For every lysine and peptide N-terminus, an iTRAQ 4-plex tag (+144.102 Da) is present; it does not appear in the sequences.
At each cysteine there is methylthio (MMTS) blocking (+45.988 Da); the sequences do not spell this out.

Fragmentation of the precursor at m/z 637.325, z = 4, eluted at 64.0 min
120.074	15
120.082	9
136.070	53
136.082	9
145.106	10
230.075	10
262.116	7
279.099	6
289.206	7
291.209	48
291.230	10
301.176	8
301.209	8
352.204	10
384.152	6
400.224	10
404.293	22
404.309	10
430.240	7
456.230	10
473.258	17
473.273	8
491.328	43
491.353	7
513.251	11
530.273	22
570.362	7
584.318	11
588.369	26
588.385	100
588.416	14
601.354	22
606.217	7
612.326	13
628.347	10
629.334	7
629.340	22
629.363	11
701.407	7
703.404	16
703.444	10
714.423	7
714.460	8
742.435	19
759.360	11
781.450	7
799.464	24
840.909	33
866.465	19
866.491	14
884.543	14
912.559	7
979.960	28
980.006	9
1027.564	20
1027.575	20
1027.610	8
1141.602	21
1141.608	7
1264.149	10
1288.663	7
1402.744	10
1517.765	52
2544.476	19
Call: RGDGVLGLDNFNDYYDPSLK
Confidence: 0.65
Other contenders: RGDGVIGLDNFNDYYDPSLK (0.30)
Leucine and isoleucine cannot be told apart here.
Measured neutral mass: 2545.271 Da
Peak labels (top candidate): 588.385 (y4); 1517.765 (b13); 491.328 (y3); 840.909 (b14(2+)); 979.960 (b16(2+)); 799.464 (b7); 629.340 (b5); 404.293 (y2); 601.354 (a5); 530.273 (b4); 1027.564 (b9); 742.435 (b6); 866.465 (y6); 473.258 (b3); 703.404 (y5); 612.326 (b5-NH3); 513.251 (b4-NH3); 1402.744 (b12); 456.230 (b3-NH3); 400.224 (b7(2+)); 230.075 (int. DN); 352.204 (y5(2+)); 120.082 (imm(F)); 301.209 (b1); 1288.663 (b11); 570.362 (y4-H2O); 1141.608 (b10); 262.116 (int. NF); 781.450 (b7-H2O); 279.099 (int. DY)

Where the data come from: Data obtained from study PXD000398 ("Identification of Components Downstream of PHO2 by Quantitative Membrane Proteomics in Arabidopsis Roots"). The sample material stems from Arabidopsis thaliana. Sample details: material: root; fraction: SCX fraction 48. Digested with trypsin. Note that the instrument was TripleTOF 5600.